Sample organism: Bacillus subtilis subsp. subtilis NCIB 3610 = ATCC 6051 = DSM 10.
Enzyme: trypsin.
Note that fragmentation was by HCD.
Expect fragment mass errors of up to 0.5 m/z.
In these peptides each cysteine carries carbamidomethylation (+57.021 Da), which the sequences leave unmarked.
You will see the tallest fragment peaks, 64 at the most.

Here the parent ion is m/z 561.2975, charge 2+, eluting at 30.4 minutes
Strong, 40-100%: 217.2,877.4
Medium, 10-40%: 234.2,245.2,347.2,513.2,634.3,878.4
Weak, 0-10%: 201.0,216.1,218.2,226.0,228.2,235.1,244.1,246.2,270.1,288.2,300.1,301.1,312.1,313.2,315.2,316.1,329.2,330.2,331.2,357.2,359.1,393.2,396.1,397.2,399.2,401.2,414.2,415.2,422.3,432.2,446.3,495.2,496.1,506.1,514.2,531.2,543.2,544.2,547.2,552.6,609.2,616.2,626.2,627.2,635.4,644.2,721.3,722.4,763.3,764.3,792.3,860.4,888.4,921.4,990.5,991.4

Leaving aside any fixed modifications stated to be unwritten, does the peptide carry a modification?
No, there is none to report.

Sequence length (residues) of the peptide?
A total of 10 residues.

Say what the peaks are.
  234.2 y2 +SK
  347.2 y3 +L
  446.3 y4 +V
  634.3 y6 +ST
  763.3 y7 +E
  877.4 y8 +N
  990.5 y9 +I
  245.2 b2 +MI
  359.1 b3 +N
  888.4 b8
  216.1 y2-H2O
  329.2 y3-H2O
  330.2 y3-NH3
  217.2 a2
  635.4 y6 iso1
  764.3 y7 iso1
  878.4 y8 iso1
  991.4 y9 iso1

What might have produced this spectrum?
MINESTVLSK (prob. 99%)

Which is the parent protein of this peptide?
Uncharacterized protein YxbA (yxbA, P46325), residues 1 to 10.